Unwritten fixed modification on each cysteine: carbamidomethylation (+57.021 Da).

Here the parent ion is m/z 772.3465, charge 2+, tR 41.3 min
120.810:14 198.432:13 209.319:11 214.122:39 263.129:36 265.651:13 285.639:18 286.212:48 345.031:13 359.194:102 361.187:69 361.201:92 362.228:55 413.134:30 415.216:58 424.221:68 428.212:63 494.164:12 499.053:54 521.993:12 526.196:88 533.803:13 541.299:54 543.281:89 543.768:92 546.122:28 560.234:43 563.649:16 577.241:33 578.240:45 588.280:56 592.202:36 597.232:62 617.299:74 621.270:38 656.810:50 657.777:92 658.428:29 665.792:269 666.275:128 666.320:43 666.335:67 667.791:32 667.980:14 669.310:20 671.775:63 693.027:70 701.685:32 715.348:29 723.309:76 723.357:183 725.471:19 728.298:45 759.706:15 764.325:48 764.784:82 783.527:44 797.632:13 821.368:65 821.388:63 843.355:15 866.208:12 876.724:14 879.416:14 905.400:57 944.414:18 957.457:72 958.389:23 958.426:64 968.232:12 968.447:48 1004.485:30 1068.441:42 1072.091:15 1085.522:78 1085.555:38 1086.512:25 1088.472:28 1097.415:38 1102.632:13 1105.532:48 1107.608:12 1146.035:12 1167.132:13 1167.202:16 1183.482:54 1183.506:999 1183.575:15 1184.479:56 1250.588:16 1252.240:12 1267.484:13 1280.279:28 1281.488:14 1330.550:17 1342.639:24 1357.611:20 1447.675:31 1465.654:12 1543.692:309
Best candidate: VNFPENGFLS(+79.97)PDK (99%)
Formula: C67H99N16O24P
Error: +1.9 ppm
Species: Homo sapiens
Assigned peaks:
1183.506 → y10
1543.692 → precursor
665.792 → y11++
723.357 → precursor-H3PO4++
359.194 → y3
526.196 → y4
1085.522 → y10-H3PO4
361.187 → b3
428.212 → y4-H3PO4
905.400 → b8
541.299 → y5-H3PO4
1068.441 → y9-H2O
214.122 → b2
621.270 → y5-H2O
1330.550 → y11
843.355 → y7

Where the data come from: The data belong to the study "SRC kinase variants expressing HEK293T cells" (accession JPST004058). This sample is of Homo sapiens origin. The sample: strain: HEK293T; material: cell lysate; extract: TiO2 phosphopeptide enrichment. Enzymatic digestion was performed using trypsin.